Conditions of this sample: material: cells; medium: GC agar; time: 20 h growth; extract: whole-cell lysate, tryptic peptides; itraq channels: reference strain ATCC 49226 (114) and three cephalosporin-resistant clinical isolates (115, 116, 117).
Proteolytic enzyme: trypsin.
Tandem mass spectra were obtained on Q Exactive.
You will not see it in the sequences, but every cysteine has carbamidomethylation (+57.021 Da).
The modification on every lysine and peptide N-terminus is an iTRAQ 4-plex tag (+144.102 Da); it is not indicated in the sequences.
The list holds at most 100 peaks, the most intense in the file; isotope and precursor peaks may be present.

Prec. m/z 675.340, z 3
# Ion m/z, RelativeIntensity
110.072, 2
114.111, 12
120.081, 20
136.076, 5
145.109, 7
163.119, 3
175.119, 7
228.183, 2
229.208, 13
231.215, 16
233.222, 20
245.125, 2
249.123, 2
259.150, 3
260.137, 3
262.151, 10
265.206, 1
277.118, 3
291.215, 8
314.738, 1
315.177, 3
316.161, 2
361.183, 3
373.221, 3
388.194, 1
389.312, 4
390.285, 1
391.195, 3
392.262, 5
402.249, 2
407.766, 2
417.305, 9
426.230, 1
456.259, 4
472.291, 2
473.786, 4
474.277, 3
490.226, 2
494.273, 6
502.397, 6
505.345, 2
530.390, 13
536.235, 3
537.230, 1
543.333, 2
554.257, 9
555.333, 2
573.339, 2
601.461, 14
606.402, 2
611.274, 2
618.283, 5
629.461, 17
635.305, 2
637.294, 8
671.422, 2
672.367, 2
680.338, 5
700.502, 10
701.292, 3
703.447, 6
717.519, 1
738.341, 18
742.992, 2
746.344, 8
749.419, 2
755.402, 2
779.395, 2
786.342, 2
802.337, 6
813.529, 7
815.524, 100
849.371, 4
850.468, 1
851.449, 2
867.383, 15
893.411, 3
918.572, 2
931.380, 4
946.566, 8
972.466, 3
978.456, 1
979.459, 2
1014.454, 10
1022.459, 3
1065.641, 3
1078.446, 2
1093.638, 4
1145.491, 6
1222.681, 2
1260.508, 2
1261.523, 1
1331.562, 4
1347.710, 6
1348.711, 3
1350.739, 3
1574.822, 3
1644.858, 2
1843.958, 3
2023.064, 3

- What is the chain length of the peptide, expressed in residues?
  Residues: 14.

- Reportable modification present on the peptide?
  Yes, the peptide has oxidation on M10.

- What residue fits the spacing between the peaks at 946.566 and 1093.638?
  The residue mass of phenylalanine (F) is 147.068, which matches the gap of 147.072.

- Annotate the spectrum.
  175.119 -> y1, 262.151 -> y2, 391.195 -> y3, 554.257 -> y4, 701.292 -> y5, 802.337 -> y6, 931.380 -> y7, 1078.446 -> y8, 417.305 -> b1, 530.390 -> b2, 629.461 -> b3, 700.502 -> b4, 815.524 -> b5, 946.566 -> b6, 473.786 -> b6^2, 1093.638 -> b7, 1222.681 -> b8, 245.125 -> y2-NH3, 537.230 -> y4-NH3, 637.294 -> y5-CH4SO, 738.341 -> y6-CH4SO, 867.383 -> y7-CH4SO, 1014.454 -> y8-CH4SO, 1145.491 -> y9-CH4SO, 1331.562 -> y11-CH4SO, 389.312 -> a1, 502.397 -> a2, 601.461 -> a3, 918.572 -> a6, 1065.641 -> a7, 249.123 -> int(FE-CO), 277.118 -> int(FE), 120.081 -> imm(F), 136.076 -> imm(Y), 145.109 -> cleaved tag, 114.111 -> tag reporter

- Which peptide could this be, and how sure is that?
  KLVADMFETM[+15.9949]YESR
Certainty: very high, 99%
Lower-ranked matches: -
Probable co-eluting peptide: TDEQQFELDAPTLTK/3 at m/z 675.35, with 291.215 -> y1, 361.183 -> b2, 392.262 -> y2, 490.226 -> b3, 505.345 -> y3, 618.283 -> b4, 703.447 -> y5, 746.344 -> b5, 893.411 -> b6, 1022.459 -> b7